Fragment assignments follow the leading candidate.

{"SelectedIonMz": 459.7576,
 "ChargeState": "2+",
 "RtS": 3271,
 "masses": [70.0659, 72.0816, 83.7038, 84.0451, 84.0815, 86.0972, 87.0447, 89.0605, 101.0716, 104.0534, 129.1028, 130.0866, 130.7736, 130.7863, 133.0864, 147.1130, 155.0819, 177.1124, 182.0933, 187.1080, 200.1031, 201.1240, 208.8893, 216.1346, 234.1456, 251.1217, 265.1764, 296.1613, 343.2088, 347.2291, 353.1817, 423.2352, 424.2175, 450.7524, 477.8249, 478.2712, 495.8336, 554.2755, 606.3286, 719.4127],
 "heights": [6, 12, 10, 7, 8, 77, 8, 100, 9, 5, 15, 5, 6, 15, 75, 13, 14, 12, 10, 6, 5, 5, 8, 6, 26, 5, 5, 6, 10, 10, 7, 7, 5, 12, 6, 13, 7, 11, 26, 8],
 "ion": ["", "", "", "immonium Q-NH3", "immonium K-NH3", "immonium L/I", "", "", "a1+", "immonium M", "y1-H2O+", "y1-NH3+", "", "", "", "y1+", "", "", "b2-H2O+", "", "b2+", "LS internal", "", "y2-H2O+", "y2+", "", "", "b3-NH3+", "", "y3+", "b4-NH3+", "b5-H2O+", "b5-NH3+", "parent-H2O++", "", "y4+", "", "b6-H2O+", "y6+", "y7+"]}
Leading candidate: QALGAMLSK (prob. 99%)
Modified residues: none
Molecular formula: C39H71N11O12S
Monoisotopic mass: 917.5004 Da
Explained intensity: 50%
Backbone bonds with an ion: 6 of 8
Organism: Homo sapiens
Neutral mass: 917.501 Da
Stretches of unproven order: Q1-A2, G4-A5

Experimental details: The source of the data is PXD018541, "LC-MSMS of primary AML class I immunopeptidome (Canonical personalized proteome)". The sample derives from Homo sapiens. Sample details: material: leukemic blasts; clinical group: acute myeloid leukemia; extract: MHC class I peptides. The peptides were not produced by a protease digestion step. Data acquired on Q Exactive HF.